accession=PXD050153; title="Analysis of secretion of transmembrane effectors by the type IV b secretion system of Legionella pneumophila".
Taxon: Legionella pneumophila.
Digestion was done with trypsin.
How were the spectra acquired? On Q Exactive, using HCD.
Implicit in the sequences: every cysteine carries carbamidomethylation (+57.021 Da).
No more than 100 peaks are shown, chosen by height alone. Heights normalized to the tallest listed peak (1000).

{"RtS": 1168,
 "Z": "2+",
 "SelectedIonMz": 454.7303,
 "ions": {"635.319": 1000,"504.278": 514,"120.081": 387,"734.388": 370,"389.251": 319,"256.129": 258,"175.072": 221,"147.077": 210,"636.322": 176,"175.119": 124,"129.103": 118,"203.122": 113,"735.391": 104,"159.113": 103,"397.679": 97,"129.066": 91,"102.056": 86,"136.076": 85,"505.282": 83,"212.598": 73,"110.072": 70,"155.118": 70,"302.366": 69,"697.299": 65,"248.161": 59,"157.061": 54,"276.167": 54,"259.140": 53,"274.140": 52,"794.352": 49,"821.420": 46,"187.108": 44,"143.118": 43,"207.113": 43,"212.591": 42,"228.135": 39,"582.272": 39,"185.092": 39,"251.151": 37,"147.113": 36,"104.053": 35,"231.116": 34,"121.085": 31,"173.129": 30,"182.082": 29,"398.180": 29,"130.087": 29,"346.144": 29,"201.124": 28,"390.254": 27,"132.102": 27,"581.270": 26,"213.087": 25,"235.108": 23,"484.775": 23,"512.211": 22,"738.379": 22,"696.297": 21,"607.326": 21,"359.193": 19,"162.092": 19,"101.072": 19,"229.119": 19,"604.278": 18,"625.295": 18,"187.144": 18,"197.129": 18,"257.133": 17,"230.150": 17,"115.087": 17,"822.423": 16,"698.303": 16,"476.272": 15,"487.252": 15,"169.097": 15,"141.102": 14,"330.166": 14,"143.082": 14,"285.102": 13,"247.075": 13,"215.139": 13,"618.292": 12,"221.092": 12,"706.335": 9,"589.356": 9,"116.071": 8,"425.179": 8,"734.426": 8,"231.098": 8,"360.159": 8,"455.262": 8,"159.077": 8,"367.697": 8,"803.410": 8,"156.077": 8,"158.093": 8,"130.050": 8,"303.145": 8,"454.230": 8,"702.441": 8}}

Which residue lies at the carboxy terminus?
Arginine (R)

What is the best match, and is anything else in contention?
SSVMDITR (confidence 0.99)

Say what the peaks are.
175.119 -> y(1); 276.167 -> y(2); 389.251 -> y(3); 504.278 -> y(4); 635.319 -> y(5); 734.388 -> y(6); 367.697 -> y(6)++; 821.420 -> y(7); 175.072 -> b(2); 274.140 -> b(3); 158.093 -> y(1)-NH3; 259.140 -> y(2)-NH3; 487.252 -> y(4)-NH3; 618.292 -> y(5)-NH3; 803.410 -> y(7)-H2O; 157.061 -> b(2)-H2O; 256.129 -> b(3)-H2O; 147.077 -> a(2); 159.113 -> internal SV-CO; 169.097 -> internal SV-H2O; 187.108 -> internal SV; 187.144 -> internal IT-CO; 197.129 -> internal IT-H2O; 201.124 -> internal DI-CO; 203.122 -> internal VM-CO; 215.139 -> internal IT; 229.119 -> internal DI; 231.116 -> internal VM; 247.075 -> internal MD; 330.166 -> internal DIT; 346.144 -> internal VMD; 360.159 -> internal MDI; 104.053 -> imm. M; 257.133 -> b(3)-H2O 13C; 390.254 -> y(3) 13C; 505.282 -> y(4) 13C; 636.322 -> y(5) 13C; 735.391 -> y(6) 13C; 822.423 -> y(7) 13C

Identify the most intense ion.
The peak at m/z 635.319 is assigned to y(5), which represents the last 5 residues (MDITR), charge 1+.

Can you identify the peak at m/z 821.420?
m/z 821.420 represents y(7), namely the last 7 residues (SVMDITR), charge 1+.